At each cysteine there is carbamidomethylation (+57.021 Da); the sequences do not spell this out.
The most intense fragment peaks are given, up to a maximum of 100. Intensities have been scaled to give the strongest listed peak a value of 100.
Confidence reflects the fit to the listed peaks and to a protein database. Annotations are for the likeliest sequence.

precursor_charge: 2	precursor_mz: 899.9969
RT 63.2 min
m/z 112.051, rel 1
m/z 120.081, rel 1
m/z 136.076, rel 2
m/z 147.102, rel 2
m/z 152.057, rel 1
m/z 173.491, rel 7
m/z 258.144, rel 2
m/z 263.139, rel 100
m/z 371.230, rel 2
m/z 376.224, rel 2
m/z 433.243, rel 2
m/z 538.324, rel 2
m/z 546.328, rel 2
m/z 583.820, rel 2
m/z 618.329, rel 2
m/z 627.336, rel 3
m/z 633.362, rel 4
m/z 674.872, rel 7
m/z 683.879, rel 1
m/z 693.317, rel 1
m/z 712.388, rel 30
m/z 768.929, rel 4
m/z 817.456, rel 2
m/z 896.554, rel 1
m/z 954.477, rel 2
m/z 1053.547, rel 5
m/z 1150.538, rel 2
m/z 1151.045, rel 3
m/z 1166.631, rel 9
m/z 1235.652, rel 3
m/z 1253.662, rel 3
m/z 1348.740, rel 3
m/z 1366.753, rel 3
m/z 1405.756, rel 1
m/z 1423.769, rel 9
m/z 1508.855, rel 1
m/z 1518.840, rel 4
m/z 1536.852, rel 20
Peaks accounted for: 120.081 imm(F), 258.144 SLG internal, 263.139 y(2), 371.230 ISLG internal, 376.224 y(3), 433.243 y(4), 538.324 b(5), 546.328 y(5), 633.362 y(6), 954.477 b(9), 1053.547 b(10), 1166.631 b(11), 1235.652 b(12)-18, 1253.662 b(12), 1348.740 b(13)-18, 1366.753 b(13), 1405.756 b(14)-18, 1423.769 b(14), 1508.855 a(15), 1518.840 b(15)-18, 1536.852 b(15)
Peptide matches:
1. LPIDVTEGEVISLGLPF (prob. 95%)
Chemical formula: C84H135N17O26
Monoisotopic mass: 1797.9764 Da
Matched intensity: 72%
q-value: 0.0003
From protein: Polypyrimidine tract-binding protein 1 (PTBP1, P26599)
Position in protein: 66-82
Organism: Homo sapiens
Specificity: one end was not made by the enzyme

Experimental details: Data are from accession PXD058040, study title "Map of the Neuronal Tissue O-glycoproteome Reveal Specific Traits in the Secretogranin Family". This one is from Homo sapiens. Peptides were produced with trypsin as the protease. Spectra were acquired by HCD fragmentation; the instrument was Orbitrap Fusion.